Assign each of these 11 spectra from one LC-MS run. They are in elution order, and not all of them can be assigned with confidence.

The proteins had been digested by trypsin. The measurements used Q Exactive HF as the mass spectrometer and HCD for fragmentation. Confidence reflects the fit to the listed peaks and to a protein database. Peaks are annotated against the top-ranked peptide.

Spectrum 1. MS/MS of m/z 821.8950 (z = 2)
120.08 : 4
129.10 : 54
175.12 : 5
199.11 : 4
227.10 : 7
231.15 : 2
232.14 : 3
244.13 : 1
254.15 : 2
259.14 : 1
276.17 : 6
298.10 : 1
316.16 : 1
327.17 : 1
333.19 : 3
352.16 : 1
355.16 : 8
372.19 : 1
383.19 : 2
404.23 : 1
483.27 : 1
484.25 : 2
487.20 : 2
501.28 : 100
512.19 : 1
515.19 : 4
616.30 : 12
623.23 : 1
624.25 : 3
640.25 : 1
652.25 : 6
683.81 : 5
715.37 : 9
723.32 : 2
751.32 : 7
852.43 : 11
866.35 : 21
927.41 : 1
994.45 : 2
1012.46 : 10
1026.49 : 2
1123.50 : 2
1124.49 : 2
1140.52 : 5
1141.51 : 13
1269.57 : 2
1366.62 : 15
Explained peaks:
175.12  y1
232.14  y2
333.19  y3
404.23  y4
501.28  y5
616.30  y6
715.37  y7
852.43  y8
1012.46  y9
1140.52  y10
1269.57  y11
1366.62  y12
683.81  y12²⁺
276.17  b2
927.41  b7
1026.49  b8
1141.51  b9
316.16  y3-NH3
483.27  y5-H2O
994.45  y9-H2O
259.14  b2-NH3
484.25  b4-H2O
1123.50  b9-H2O
1124.49  b9-NH3
199.11  int. PE-CO
227.10  int. PE
298.10  int. C[Carbamidomethyl]H
327.17  int. PATG
352.16  int. HVD
355.16  int. PEQ
383.19  int. VDPA
512.19  int. C[Carbamidomethyl]HVD
515.19  int. PEQC[Carbamidomethyl]
652.25  int. PEQC[Carbamidomethyl]H
751.32  int. PEQC[Carbamidomethyl]HV
120.08  imm F
Proposed peptides:
1. FKPEQC[Carbamidomethyl]HVDPATGR via the M+1 peak	confident, 99%
Modifications: carbamidomethylation on C6 | Molecular formula: C70H108N22O22S | Share of listed intensity explained: 74% | Order not fixed by the main ion series: F1-K2

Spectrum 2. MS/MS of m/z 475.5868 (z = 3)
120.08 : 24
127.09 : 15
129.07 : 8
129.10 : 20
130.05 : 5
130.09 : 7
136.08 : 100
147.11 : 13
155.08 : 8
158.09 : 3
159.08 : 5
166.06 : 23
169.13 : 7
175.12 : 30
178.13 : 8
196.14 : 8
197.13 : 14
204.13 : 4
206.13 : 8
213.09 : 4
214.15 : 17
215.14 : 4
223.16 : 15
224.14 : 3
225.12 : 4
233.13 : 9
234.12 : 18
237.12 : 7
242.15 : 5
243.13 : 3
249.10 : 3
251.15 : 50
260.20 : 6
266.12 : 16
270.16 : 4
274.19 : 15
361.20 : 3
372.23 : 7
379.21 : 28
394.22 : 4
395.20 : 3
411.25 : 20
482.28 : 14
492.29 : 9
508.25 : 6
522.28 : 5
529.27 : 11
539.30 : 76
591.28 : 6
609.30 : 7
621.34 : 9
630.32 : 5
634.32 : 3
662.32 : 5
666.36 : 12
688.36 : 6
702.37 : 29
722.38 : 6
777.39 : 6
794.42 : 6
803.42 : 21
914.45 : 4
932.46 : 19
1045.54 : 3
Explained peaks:
175.12  y1
274.19  y2
411.25  y3
206.13  y3²⁺
482.28  y4
539.30  y5
270.16  y5²⁺
702.37  y6
803.42  y7
932.46  y8
1045.54  y9
251.15  b2
379.21  b3
492.29  b4
621.34  b5
722.38  b6
158.09  y1-NH3
394.22  y3-NH3
233.13  y4-NH3²⁺
522.28  y5-NH3
914.45  y8-H2O
361.20  b3-H2O
223.16  a2
129.07  int. GA
214.15  int. QI-CO
215.14  int. IE-CO
225.12  int. IE-H2O
242.15  int. QI
243.13  int. IE
266.12  int. HQ
508.25  int. HQIE
136.08  imm Y
Proposed peptides:
1. LHQIETYGAHVR via the M+1 peak	confident, 99%
Modifications: none | Molecular formula: C63H98N20O18 | Share of listed intensity explained: 66% | Order not fixed by the main ion series: L1-H2

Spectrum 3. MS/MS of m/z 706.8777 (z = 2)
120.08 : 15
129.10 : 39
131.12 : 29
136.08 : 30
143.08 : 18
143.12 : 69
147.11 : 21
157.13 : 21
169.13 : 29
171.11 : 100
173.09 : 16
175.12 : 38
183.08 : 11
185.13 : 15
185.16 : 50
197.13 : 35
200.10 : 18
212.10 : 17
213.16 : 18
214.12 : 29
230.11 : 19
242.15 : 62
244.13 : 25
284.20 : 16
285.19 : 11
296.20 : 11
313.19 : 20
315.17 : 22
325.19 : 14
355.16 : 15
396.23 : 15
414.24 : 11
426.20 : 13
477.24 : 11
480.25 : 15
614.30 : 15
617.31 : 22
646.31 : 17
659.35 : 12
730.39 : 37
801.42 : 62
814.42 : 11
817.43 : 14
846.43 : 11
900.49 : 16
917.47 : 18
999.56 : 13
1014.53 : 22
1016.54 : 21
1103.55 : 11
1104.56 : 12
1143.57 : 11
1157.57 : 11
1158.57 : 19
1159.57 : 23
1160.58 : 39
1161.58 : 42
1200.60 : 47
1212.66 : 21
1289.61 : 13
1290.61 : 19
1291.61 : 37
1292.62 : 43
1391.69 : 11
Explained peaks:
175.12  y1
646.31  y6
846.43  y8
917.47  y9
1016.54  y10
1212.66  y12
200.10  b2
396.23  b4
183.08  b2-NH3
Proposed peptides:
1. AQPVVASLGAEVDR via the M+1 peak	likely, 80%

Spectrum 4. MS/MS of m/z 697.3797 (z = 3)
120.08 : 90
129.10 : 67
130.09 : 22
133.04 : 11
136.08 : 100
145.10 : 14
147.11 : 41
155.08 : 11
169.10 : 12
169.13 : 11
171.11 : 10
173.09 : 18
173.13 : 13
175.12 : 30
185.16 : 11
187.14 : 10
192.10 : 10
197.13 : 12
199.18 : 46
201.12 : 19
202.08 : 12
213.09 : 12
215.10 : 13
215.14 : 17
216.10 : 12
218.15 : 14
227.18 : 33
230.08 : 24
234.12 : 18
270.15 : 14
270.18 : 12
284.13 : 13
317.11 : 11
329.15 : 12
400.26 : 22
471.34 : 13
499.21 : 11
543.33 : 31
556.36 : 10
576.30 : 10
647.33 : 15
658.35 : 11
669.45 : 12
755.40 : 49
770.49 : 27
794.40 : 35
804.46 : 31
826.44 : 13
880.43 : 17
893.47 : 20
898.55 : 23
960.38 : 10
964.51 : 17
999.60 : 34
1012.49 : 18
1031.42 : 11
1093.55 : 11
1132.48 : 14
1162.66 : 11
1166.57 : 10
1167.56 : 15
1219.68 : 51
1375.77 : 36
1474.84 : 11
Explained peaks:
147.11  y1
400.26  y4
556.36  y5
669.45  y6
770.49  y7
898.55  y8
999.60  y9
1162.66  y10
1219.68  y11
1375.77  y13
1474.84  y14
215.10  b2
329.15  b3
129.10  y1-H2O
130.09  y1-NH3
270.18  int. LVG
317.11  int. N[Deamidated]NS
136.08  imm Y
Proposed peptides:
1. VN[Deamidated]NSSLVGVGYTQTLRPGVK	probable, 95%
Modifications: deamidation on N2 | Molecular formula: C91H152N26O30 | Share of listed intensity explained: 38% | Taxon: Gallus gallus | Order not fixed by the main ion series: V1-N2, S4-L6, G8-V9, P17-V19

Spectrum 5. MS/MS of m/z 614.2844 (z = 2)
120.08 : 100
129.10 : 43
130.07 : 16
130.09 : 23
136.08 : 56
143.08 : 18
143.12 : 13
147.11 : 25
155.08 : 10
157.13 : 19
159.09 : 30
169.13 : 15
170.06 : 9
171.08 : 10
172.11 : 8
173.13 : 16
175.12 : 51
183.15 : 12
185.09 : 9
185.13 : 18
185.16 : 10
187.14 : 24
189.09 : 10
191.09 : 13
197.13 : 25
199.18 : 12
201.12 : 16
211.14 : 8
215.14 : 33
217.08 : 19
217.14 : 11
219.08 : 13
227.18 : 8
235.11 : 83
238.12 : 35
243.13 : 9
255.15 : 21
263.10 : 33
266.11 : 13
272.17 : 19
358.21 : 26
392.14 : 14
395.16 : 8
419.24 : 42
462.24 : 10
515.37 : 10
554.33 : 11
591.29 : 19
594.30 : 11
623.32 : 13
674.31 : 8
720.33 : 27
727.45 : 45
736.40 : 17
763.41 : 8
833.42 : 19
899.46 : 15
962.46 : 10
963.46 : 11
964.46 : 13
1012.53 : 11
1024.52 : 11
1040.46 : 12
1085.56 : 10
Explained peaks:
175.12  y1
272.17  y2
419.24  y3
591.29  y5
720.33  y6
833.42  y7
962.46  y8
263.10  b2
392.14  b3
255.15  y2-NH3
235.11  a2
120.08  imm F
963.46  y8 M+1
964.46  y8 M+2
Proposed peptides:
1. DFEIEGDFPR via the M+3 peak	confident, 99%
Modifications: none | Molecular formula: C55H77N13O19 | Share of listed intensity explained: 36% | Order not fixed by the main ion series: D1-F2, G6-D7

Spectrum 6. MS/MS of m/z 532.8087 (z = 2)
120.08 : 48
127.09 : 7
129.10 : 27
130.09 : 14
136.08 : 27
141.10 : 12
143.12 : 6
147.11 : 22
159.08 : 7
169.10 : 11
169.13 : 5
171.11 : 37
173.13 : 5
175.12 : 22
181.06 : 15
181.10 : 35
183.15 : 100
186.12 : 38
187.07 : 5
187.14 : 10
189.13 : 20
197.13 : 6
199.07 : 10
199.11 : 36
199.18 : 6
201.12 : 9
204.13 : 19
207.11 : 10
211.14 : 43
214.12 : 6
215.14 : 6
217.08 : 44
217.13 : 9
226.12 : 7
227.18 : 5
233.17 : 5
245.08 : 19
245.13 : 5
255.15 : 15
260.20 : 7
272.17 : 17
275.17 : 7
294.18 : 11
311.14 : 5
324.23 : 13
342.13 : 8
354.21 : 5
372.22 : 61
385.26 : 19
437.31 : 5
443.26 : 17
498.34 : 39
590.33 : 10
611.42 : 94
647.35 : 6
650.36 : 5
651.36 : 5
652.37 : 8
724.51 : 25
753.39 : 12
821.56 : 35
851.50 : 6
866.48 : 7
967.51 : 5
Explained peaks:
147.11  y1
260.20  y2
753.39  y6
866.48  y7
443.26  b4
129.10  y1-H2O
130.09  y1-NH3
136.08  imm Y
Proposed peptides:
1. VVIMQAYIK	unlikely, 30%
2. NVADAFAILK via the M+3 peak	unlikely, 25%
The fragments do not clearly separate these candidates.

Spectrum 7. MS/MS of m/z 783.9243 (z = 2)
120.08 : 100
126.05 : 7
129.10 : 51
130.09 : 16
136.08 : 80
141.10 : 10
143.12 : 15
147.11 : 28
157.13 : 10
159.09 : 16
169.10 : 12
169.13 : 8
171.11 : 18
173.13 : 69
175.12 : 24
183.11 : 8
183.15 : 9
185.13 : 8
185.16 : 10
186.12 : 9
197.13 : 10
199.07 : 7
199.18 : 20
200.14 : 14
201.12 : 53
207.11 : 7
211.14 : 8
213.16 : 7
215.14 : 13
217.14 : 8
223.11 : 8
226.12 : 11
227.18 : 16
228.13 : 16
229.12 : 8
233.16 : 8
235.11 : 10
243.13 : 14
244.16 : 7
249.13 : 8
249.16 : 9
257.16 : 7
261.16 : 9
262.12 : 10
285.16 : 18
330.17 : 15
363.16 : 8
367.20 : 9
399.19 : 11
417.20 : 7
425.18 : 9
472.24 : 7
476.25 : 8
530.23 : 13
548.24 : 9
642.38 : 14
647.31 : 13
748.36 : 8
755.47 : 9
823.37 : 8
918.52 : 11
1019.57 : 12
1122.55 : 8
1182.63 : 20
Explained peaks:
175.12  y1
642.38  y5
918.52  y7
1019.57  y8
1182.63  y9
171.11  b2
228.13  b3
285.16  b4
143.12  a2
200.14  a3
257.16  a4
136.08  imm Y
159.09  imm W
Proposed peptides:
1. VAGGVYTYLPLAWR via the M+1 peak	probable, 90%
Modifications: none | Molecular formula: C76H112N18O18 | Share of listed intensity explained: 26% | Order not fixed by the main ion series: V1-A2, Y8-L9, P10-W13

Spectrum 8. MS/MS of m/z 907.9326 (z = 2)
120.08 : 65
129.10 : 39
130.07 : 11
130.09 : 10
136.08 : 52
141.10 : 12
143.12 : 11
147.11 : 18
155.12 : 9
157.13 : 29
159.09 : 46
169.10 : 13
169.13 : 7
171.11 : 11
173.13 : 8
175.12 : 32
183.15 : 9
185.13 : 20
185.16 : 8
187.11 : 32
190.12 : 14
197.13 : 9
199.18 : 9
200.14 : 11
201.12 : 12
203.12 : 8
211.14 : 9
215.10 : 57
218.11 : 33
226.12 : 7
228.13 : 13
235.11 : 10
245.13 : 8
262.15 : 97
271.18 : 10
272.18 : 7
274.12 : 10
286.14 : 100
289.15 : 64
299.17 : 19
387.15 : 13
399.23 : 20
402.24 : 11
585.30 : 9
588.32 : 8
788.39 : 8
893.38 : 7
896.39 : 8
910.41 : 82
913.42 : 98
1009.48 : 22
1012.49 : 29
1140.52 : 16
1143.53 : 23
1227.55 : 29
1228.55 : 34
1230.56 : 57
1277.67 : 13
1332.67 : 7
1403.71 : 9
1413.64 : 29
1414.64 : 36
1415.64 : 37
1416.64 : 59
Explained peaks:
175.12  y1
262.15  y2
910.41  y8
1009.48  y9
1140.52  y10
1227.55  y11
1413.64  y12
215.10  b2
286.14  b3
399.23  b4
585.30  b5
245.13  y2-NH3
893.38  y8-NH3
187.11  a2
141.10  int. PA-CO
143.12  int. VA-CO
157.13  int. AI-CO
169.10  int. PA
169.13  int. VP-CO
171.11  int. VA
185.13  int. AI
197.13  int. VP
235.11  int. SF
274.12  int. WS
120.08  imm F
159.09  imm W
1228.55  y11 M+1
1414.64  y12 M+1
1415.64  y12 M+2
1416.64  y12 M+3
Proposed peptides:
1. DVAIWSMVPAMSFDSR via the M+3 peak	confident, 99%
Modifications: none | Molecular formula: C80H122N20O24S2 | Share of listed intensity explained: 59% | Order not fixed by the main ion series: D1-V2, P9-D14

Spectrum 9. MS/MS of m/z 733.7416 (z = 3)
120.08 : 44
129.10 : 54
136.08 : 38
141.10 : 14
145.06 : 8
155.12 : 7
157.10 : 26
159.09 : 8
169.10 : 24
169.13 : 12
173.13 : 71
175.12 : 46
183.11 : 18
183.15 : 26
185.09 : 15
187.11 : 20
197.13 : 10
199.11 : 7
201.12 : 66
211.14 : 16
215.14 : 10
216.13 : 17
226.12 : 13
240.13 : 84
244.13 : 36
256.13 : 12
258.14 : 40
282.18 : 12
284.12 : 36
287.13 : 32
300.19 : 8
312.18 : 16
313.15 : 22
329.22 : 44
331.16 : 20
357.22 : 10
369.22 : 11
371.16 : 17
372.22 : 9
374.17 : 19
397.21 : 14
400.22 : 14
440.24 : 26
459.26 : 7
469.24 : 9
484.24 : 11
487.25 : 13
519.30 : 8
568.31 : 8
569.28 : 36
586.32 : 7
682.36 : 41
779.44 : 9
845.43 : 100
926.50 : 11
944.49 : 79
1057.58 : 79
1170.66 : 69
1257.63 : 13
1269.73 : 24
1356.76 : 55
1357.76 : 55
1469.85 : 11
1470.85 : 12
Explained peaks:
175.12  y1
312.18  y2
440.24  y3
569.28  y4
682.36  y5
845.43  y6
944.49  y7
1057.58  y8
1170.66  y9
1269.73  y10
1356.76  y11
1469.85  y12
201.12  b2
258.14  b3
357.22  b4
183.11  b2-H2O
240.13  b3-H2O
173.13  a2
329.22  a4
129.10  int. GV-CO
141.10  int. PA-CO
145.06  int. SG
157.10  int. GV
169.10  int. PA
185.09  int. SP
187.11  int. VS
226.12  int. SGV-H2O
244.13  int. SGV
256.13  int. SPA
282.18  int. ISV-H2O
284.12  int. PAD
300.19  int. ISV
331.16  int. SGVS
371.16  int. SPAD
397.21  int. PADI
484.24  int. PADIS
136.08  imm Y
1357.76  y11 M+1
1470.85  y12 M+1
Proposed peptides:
1. ISGVSPADISVLLVYLEQHR via the M+3 peak	confident, 99%
Modifications: none | Molecular formula: C99H162N26O30 | Share of listed intensity explained: 79% | Order not fixed by the main ion series: I1-S2, S5-D8

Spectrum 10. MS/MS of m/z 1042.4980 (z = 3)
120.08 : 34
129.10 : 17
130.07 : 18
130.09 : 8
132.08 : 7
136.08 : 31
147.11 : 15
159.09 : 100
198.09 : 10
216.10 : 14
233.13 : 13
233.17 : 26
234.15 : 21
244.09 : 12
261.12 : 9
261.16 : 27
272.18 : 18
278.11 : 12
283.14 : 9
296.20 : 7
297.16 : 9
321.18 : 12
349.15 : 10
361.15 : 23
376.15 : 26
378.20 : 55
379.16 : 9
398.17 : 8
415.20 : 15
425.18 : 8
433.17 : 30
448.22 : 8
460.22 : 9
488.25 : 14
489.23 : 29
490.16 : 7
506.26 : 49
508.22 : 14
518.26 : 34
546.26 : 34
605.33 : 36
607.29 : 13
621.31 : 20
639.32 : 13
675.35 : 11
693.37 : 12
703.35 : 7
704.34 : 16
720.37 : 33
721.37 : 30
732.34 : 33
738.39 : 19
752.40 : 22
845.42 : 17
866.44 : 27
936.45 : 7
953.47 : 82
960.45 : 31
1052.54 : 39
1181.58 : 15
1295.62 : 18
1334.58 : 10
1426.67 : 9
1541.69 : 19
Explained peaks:
147.11  y1
234.15  y2
321.18  y3
378.20  y4
506.26  y5
605.33  y6
752.40  y7
866.44  y8
953.47  y9
1052.54  y10
1181.58  y11
1295.62  y12
1426.67  y13
1541.69  y14
261.16  b2
639.32  b5
738.39  b6
129.10  y1-H2O
130.09  y1-NH3
488.25  y5-H2O
489.23  y5-NH3
936.45  y9-NH3
518.26  y10-NH3²⁺
621.31  b5-H2O
720.37  b6-H2O
233.17  a2
198.09  int. NT-H2O
216.10  int. NT
233.13  int. PY-CO
244.09  int. NE
261.12  int. PY
278.11  int. YN
349.15  int. SNF
361.15  int. YNT-H2O
376.15  int. PYD
379.16  int. YNT
415.20  int. WID
433.17  int. PYDG
448.22  int. VSNF
490.16  int. DMNE
546.26  int. PYDGI
732.34  int. PYDGIW
120.08  imm F
136.08  imm Y
159.09  imm W
Proposed peptides:
1. LFYNTVPYDGIWIDMNEVSNFVQGSSK via the M+2 peak	confident, 99%
Modifications: none | Molecular formula: C143H207N33O44S | Share of listed intensity explained: 81% | Taxon: Gallus gallus | Order not fixed by the main ion series: L1-F2, Y3-T5, P7-I13

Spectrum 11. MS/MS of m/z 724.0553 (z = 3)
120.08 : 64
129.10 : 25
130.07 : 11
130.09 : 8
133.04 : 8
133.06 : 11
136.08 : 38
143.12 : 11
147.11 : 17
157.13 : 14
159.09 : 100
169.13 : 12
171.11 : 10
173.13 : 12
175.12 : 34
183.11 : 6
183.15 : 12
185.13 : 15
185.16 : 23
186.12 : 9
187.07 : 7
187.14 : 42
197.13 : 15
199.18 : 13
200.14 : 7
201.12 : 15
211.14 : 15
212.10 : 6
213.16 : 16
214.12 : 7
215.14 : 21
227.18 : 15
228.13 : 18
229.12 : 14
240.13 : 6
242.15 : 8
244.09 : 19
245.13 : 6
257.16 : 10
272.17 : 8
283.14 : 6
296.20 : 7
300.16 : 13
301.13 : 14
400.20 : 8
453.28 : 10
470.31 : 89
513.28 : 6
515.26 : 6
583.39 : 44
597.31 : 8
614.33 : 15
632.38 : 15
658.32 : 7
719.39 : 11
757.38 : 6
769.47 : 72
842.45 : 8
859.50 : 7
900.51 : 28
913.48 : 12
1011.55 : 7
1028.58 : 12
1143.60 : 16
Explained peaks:
175.12  y1
470.31  y4
583.39  y5
769.47  y6
900.51  y7
1028.58  y8
1143.60  y9
215.14  b2
515.26  b4
614.33  b5
842.45  b7
913.48  b8
257.16  y2-NH3
453.28  y4-NH3
1011.55  y8-NH3
197.13  b2-H2O
597.31  b5-NH3
187.14  a2
157.13  int. AI-CO
183.15  int. LP-CO
185.13  int. AI
185.16  int. VL-CO
186.12  int. NV-CO
187.07  int. DA
201.12  int. LD-CO
211.14  int. LP
213.16  int. VL
214.12  int. NV
229.12  int. LD
244.09  int. DQ
296.20  int. PVV
300.16  int. LDA
400.20  int. WNV
513.28  int. LWNV
159.09  imm W
Proposed peptides:
1. TLWNVLDAIDQMWLPVVR via the M+1 peak	confident, 99%
Modifications: none | Molecular formula: C101H157N25O26S | Share of listed intensity explained: 66% | Taxon: Gallus gallus | Order not fixed by the main ion series: T1-L2, W3-N4, L6-D7, P15-V17